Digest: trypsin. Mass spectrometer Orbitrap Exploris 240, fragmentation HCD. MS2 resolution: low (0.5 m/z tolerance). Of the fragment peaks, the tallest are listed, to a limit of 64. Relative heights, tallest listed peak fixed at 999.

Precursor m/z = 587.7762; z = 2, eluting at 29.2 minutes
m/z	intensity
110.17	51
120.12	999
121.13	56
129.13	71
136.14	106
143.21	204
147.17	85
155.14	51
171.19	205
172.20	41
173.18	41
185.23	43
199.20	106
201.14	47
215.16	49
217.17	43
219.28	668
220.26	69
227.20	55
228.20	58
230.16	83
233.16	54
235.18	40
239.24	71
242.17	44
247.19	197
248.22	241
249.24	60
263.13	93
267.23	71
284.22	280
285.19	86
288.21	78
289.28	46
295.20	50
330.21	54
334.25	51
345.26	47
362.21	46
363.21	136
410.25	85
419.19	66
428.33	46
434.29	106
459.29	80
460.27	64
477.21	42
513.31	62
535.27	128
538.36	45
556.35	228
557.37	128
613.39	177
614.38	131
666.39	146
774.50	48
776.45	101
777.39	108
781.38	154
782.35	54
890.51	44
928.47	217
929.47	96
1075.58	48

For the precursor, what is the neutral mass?
Take the m/z, subtract 1.00728, multiply what remains by 2, and you get 1173.538 Da.

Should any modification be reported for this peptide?
None.

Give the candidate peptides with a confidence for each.
VFFDMTADTK, probability 99%

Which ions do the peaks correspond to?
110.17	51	unassigned
120.12	999	imm(F)
121.13	56	unassigned
129.13	71	y1-H2O
136.14	106	unassigned
143.21	204	unassigned
147.17	85	y1
155.14	51	unassigned
171.19	205	unassigned
172.20	41	unassigned
173.18	41	unassigned
185.23	43	unassigned
199.20	106	unassigned
201.14	47	unassigned
215.16	49	unassigned
217.17	43	unassigned
219.28	668	a2
220.26	69	unassigned
227.20	55	unassigned
228.20	58	unassigned
230.16	83	y2-H2O or b2-NH3
233.16	54	unassigned
235.18	40	unassigned
239.24	71	unassigned
242.17	44	unassigned
247.19	197	b2
248.22	241	y2
249.24	60	unassigned
263.13	93	unassigned
267.23	71	unassigned
284.22	280	unassigned
285.19	86	unassigned
288.21	78	unassigned
289.28	46	unassigned
295.20	50	unassigned
330.21	54	unassigned
334.25	51	unassigned
345.26	47	y3-H2O
362.21	46	unassigned
363.21	136	y3
410.25	85	unassigned
419.19	66	unassigned
428.33	46	unassigned
434.29	106	y4
459.29	80	unassigned
460.27	64	unassigned
477.21	42	unassigned
513.31	62	unassigned
535.27	128	y5
538.36	45	y9++
556.35	228	unassigned
557.37	128	unassigned
613.39	177	unassigned
614.38	131	unassigned
666.39	146	y6
774.50	48	unassigned
776.45	101	unassigned
777.39	108	unassigned
781.38	154	y7
782.35	54	y7 13C
890.51	44	unassigned
928.47	217	y8
929.47	96	y8 13C
1075.58	48	y9

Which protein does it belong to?
Peptidyl-prolyl cis-trans isomerase (409890, A0A7M7R6M6), residues 51 to 60.

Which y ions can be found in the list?
y1, y2, y3, y4, y5, y6, y7, y8 and y9.